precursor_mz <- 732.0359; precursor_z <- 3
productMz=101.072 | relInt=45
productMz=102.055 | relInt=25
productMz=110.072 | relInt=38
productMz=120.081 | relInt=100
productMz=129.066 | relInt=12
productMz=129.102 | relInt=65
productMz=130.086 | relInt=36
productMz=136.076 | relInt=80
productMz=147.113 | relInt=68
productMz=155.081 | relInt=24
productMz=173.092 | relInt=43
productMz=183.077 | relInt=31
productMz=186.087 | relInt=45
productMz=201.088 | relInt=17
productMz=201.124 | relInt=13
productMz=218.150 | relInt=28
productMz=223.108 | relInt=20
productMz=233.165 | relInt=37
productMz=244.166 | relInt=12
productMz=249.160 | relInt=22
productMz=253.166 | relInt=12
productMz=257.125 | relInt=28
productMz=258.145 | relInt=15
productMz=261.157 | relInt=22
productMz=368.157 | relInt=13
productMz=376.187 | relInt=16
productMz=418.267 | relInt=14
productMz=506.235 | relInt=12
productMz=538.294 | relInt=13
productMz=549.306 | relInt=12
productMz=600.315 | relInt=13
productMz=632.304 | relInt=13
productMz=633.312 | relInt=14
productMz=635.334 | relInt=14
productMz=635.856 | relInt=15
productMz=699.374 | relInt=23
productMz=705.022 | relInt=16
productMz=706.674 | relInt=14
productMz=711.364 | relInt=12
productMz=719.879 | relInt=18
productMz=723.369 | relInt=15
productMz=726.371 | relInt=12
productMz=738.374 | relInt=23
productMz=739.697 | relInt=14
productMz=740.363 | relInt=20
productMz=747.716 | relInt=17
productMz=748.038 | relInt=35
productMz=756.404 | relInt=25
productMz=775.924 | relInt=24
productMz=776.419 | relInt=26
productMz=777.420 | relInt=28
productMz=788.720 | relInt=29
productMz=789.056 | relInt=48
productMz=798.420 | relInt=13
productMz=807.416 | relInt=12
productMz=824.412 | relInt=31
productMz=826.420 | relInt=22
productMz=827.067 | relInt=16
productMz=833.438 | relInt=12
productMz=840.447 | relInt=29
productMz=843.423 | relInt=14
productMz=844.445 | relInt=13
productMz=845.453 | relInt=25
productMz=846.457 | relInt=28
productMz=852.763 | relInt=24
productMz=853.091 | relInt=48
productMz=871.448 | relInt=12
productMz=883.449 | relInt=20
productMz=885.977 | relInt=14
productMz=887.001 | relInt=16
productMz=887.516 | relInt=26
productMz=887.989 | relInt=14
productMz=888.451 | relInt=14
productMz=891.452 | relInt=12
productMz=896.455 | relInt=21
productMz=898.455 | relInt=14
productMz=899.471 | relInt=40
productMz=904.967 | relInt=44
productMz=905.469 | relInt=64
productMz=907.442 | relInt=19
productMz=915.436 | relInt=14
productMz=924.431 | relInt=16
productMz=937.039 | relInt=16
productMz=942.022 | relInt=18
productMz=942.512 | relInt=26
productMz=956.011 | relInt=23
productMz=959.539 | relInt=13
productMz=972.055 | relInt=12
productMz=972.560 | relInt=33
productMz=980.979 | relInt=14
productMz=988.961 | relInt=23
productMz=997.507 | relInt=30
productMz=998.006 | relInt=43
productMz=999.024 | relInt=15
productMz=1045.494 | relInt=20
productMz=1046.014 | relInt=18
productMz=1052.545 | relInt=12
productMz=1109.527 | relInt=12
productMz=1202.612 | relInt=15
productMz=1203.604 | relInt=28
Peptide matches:
1. EAGQEELRTQFQDIMTVAK, 99%
Modified residues: none
Theoretical neutral mass: 2193.0736 Da
Share of listed intensity explained: 36%
From protein: Nesprin-1 (Syne1, Q6ZWR6)
Precursor neutral mass: 2193.086 Da
Fragment ions:
101.072	imm(Q)
102.055	a1
120.081	imm(F)
129.102	y1-H2O
130.086	y1-NH3
147.113	y1
173.092	a2
183.077	b2-H2O
201.088	b2
201.124	y2-NH3
218.150	y2
257.125	int. AGQ
368.157	b4-H2O
418.267	y4
549.306	y5
775.924	y13²⁺
776.419	y13²⁺+i
777.420	y7
840.447	y14²⁺
888.451	y8-NH3
896.455	y15-NH3²⁺
904.967	y15²⁺
905.469	y8
997.507	y17²⁺
998.006	y17²⁺+i
1052.545	y9

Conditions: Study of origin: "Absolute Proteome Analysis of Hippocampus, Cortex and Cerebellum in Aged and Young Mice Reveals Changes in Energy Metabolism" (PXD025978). The sample material stems from Mus musculus. enzyme=trypsin. The mass spectrometer used was Q Exactive HF, with HCD as the fragmentation method.